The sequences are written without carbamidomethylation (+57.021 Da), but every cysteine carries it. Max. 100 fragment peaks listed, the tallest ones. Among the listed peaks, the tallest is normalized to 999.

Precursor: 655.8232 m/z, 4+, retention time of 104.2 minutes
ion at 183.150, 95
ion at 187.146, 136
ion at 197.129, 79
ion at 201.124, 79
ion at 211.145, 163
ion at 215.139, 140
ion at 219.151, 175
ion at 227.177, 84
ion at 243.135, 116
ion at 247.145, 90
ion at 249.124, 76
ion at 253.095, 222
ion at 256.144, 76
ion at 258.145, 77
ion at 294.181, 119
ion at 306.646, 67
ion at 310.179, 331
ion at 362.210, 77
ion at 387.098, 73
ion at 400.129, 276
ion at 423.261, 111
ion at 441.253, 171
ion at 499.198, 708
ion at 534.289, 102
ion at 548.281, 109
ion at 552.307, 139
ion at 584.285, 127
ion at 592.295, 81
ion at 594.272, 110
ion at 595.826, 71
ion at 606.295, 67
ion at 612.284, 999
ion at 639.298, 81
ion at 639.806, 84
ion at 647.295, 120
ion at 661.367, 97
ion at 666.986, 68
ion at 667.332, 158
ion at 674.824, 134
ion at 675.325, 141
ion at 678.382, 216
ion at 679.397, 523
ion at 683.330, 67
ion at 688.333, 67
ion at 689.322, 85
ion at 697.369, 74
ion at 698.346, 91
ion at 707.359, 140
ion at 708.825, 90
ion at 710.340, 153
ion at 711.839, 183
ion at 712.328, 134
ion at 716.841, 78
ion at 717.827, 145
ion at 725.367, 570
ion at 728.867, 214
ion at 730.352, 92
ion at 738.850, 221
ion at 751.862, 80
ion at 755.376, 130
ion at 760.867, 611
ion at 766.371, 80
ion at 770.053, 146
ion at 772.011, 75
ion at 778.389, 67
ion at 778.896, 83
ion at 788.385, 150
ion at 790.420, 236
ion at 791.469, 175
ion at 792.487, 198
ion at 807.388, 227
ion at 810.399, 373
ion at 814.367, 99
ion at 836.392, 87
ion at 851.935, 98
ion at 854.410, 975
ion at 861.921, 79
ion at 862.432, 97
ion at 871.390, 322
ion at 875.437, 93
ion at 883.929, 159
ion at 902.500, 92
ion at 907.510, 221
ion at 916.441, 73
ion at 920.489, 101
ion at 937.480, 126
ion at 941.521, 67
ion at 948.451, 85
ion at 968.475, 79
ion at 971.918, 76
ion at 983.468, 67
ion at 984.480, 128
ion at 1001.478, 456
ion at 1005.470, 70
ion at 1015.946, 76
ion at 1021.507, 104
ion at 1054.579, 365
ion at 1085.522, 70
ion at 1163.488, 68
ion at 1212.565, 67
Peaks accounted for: no ion series assigned
Leading candidate: not identified

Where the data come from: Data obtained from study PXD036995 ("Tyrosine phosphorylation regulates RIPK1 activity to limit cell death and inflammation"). The analysed material came from Homo sapiens. Sample details: strain: HEK293T; material: cells; genotype: overexpression of Flag-tagged human RIPK1; treatment: anti-Flag pull-down of Flag-RIPK1; extract: anti-Flag immunoprecipitate, in-gel tryptic digest. Peptides were produced with trypsin as the protease. The fragmentation method was HCD, and the measurements were made on Orbitrap Fusion.